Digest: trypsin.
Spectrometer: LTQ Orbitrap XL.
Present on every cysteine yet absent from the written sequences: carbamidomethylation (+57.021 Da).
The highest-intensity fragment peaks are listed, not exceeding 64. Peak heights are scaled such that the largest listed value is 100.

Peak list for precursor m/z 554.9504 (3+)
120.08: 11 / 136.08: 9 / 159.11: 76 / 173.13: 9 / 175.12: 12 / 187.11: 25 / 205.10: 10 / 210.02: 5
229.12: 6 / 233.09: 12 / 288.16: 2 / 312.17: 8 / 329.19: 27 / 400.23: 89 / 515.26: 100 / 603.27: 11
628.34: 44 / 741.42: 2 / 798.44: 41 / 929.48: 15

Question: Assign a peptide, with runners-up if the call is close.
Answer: SVTMMALMGLIDAPGR (99%)

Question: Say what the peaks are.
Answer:
a2	159.11
y1	175.12
b2	187.11
int. TM-CO	205.10
int. ID	229.12
int. TM	233.09
b3	288.16
y3-NH3	312.17
y3	329.19
y4	400.23
y5	515.26
b6-H2O	603.27
y6	628.34
y7	741.42
y8	798.44
y9	929.48

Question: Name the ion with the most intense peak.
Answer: The peak at m/z 515.26 belongs to y5, i.e. the last 5 residues (DAPGR), charge 1+.

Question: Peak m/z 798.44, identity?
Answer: m/z 798.44 is y8: the last 8 residues (GLIDAPGR), charge 1+.